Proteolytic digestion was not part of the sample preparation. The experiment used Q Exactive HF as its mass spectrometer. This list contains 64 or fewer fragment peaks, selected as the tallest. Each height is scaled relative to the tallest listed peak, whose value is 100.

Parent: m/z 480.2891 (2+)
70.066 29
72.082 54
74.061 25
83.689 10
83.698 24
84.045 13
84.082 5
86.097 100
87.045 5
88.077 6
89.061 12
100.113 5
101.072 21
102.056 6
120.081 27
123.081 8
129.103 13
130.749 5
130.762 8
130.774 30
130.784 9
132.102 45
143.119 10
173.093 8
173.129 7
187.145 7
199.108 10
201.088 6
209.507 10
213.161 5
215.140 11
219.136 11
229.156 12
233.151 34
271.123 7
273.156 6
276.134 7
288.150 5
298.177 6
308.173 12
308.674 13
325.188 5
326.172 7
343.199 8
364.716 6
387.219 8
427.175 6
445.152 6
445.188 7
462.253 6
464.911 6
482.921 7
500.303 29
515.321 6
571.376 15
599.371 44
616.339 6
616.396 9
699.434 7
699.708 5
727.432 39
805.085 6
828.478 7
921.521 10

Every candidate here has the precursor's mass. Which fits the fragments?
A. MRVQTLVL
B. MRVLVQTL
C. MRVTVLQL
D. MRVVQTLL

MRVLVQTL, option B. Matched b and y ions: 4 for A, 8 for B, 4 for C and 4 for D.

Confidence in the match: very high, 99%
What each peak is:
imm(L/I): 86.097
imm(V): 72.082
y1: 132.102
b5: 599.371
b6: 727.432
y2: 233.151
b4: 500.303
imm(T): 74.061
imm(Q): 101.072
a5: 571.376
imm(Q-NH3): 84.045
y2-H2O: 215.140
b3: 387.219
y3-H2O: 343.199
a6: 699.434
b2-NH3: 271.123
b7: 828.478
internal-VL: 213.161
b2: 288.150